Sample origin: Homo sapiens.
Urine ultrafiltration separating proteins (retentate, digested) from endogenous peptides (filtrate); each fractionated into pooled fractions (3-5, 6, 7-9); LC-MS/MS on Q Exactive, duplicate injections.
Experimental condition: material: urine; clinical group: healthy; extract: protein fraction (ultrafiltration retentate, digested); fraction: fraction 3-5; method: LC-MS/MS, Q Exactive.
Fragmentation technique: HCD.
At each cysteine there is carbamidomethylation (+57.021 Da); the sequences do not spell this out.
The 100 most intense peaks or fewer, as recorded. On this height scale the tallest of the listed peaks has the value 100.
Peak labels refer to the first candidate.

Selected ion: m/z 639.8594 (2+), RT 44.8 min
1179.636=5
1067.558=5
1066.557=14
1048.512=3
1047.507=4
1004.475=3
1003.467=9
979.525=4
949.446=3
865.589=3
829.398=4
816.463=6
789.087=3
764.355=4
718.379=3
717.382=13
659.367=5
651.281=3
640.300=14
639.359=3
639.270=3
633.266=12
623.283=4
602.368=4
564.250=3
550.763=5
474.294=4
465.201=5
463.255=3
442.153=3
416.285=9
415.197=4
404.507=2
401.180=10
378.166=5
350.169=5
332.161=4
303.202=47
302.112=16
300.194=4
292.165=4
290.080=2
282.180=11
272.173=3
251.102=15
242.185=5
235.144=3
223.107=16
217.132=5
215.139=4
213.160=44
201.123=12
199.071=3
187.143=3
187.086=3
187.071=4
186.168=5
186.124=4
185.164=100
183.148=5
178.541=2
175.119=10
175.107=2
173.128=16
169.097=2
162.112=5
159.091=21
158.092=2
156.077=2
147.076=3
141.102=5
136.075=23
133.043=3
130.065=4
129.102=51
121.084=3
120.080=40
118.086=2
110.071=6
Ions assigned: {"118.086": "y_1 +V", "175.107": "y_2 +G", "303.202": "y_3 +K", "416.285": "y_4 +I", "602.368": "y_5 +W", "717.382": "y_6 +D", "816.463": "y_7 +V", "979.525": "y_8 +Y", "1066.557": "y_9 +S", "1179.636": "y_10 +L", "213.160": "b_2 +VL", "300.194": "b_3 +S", "463.255": "b_4 +Y", "282.180": "b_3-18", "185.164": "a_2", "173.128": "internal LS-28", "186.124": "internal KG", "201.123": "internal LS", "223.107": "internal SY-28", "242.185": "internal IK", "251.102": "internal SY", "302.112": "internal DW", "332.161": "internal SYV-18", "350.169": "internal SYV", "378.166": "internal YVD", "401.180": "internal VDW", "415.197": "internal DWI", "465.201": "internal SYVD", "136.075": "immonium Y", "159.091": "immonium W", "186.168": "a_2 M+1", "718.379": "y_6 M+1", "1067.558": "y_9 M+1"}
Assignment: VLSYVDWIKGV (0.99)
Formula: C62H95N13O16; Monoisotopic mass: 1277.7020 Da; Precursor mass error: +1.8 ppm; Explained intensity: 62%; From protein: Complement C1r subcomponent-like protein (C1RL, Q9NZP8); Position in protein: 472-482; Organism: Homo sapiens; Measured neutral mass: 1277.704 Da; Residues whose order the peaks leave open: none